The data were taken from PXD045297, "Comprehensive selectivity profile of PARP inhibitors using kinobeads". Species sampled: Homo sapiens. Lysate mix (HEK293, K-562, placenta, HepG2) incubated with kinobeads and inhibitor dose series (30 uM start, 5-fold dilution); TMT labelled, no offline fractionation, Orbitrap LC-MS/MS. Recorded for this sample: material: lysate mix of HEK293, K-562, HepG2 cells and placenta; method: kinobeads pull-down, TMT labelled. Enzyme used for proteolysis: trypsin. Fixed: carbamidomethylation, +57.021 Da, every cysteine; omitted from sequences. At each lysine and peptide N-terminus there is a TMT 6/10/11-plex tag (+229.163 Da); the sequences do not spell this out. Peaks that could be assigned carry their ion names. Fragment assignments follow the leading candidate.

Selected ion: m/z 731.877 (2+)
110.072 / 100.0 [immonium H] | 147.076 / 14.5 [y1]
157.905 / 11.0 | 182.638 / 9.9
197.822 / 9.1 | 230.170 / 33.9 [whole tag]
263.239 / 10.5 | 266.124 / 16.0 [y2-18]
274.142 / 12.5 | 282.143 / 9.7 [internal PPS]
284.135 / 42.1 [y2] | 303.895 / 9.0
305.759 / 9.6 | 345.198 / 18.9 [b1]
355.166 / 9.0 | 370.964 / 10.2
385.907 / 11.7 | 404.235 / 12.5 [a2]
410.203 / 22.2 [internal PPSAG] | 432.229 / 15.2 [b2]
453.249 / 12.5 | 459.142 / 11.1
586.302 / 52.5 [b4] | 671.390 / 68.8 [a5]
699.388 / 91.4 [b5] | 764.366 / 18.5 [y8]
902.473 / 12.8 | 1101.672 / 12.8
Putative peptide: DSPGIPPSAGAHQ
How sure: confident
Mods: only the fixed ones | Bond coverage: 6 of 12 | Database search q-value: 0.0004 | Protein match: Ribosomal protein S6 kinase alpha-1 (RPS6KA1, Q15418) | Species: Homo sapiens | Peptide ends: one end was not made by the enzyme | Order not shown by the fragments: P3-G4, P6-A11